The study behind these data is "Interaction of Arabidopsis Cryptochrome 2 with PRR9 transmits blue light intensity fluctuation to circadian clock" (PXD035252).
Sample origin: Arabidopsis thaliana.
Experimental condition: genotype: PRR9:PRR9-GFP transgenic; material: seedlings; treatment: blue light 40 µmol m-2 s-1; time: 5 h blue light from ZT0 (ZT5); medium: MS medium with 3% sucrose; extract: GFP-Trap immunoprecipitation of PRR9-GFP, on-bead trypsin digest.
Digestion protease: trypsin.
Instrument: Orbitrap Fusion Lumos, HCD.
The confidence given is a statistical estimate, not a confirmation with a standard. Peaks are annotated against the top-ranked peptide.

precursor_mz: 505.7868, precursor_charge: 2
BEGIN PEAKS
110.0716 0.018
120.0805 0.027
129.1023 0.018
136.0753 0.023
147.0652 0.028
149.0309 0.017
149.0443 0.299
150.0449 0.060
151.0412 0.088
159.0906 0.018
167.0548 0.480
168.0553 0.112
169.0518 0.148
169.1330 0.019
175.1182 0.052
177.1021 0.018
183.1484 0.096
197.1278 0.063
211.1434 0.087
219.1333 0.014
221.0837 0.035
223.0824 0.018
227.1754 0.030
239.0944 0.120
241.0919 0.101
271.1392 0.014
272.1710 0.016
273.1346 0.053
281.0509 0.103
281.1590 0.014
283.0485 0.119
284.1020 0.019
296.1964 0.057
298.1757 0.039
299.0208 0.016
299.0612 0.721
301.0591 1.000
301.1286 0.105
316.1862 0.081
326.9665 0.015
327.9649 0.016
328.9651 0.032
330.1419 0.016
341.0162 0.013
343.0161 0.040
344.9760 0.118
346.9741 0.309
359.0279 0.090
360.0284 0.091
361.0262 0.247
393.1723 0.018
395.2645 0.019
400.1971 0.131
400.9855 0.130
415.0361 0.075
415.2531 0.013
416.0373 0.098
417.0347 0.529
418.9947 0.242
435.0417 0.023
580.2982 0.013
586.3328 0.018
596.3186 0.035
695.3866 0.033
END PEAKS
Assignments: {"imm W": 159.0906, "y(2)": 219.1333, "a(2)": 273.1346, "b(2)-NH3": 284.1020, "y(3)-H2O": 298.1757, "b(2)": 301.1286, "y(3)": 316.1862, "b(3)": 400.1971, "y(4)": 415.2531, "b(5)": 596.3186, "b(6)": 695.3866}
Suggested sequence: NWVPVVPLS 70%
Precursor neutral mass: 1009.559 Da